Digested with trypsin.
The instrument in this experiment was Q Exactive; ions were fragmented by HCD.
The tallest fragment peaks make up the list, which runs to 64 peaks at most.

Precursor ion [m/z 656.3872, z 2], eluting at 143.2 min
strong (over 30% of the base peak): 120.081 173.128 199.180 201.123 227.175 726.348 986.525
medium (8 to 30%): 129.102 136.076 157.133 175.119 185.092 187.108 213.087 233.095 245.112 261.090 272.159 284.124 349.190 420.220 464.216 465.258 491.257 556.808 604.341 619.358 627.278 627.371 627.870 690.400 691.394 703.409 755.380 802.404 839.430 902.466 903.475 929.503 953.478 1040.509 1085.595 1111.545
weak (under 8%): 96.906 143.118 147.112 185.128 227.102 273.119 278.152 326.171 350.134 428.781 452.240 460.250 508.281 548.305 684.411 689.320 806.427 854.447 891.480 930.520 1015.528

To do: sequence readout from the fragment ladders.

Neutral precursor mass: 1310.760 Da, from m/z 656.3872 at charge 2+.

y-ion ladder, read starting at the C-terminus, from H2O plus a proton (19.018):
y1 175.119: +156.101 = R
y ion 420.220: +245.101 = a mass that would fit M + N
y ion 491.257: +71.037 = A
y ion 604.341: +113.084 = L/I
y ion 703.409: +99.068 = V
y ion 929.503: +226.094 = a mass that would fit E + P
y ion 986.525: +57.022 = G
y ion 1085.595: +99.070 = V
Step from the last y ion to MH+: 226.17 = possibly L/I + L/I

Combined: <gap 226.17>VG<gap 226.094>VLA<gap 245.101>R. These steps give only the mass of each gap. L = Leu or Ile.

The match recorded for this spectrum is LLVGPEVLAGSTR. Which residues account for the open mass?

- LL: calculated 226.168, observed 226.17
- PE: calculated 226.095, observed 226.094
- GST: calculated 245.101, observed 245.101
Peptide mass: 1310.756 Da (calculated).

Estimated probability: 99%
Identified fragments:
- y(1), 175.119
- a(2), 199.180
- b(2), 227.175
- internal GPE, 284.124
- internal PEV, 326.171
- y(4), 420.220
- y(9)(2+), 465.258
- y(5), 491.257
- y(6), 604.341
- y(7), 703.409
- y(9), 929.503
- y(10), 986.525
- y(11), 1085.595
Looks chimeric with: SLASNIVYDAMK/2 at m/z 656.33, with y(1) 147.112, b(2) 201.123, b(3) 272.159, y(2) 278.152, y(3) 349.190, y(4) 464.216, y(5) 627.278, y(6) 726.348, y(7) 839.430, y(8) 953.478, y(9) 1040.509, y(10) 1111.545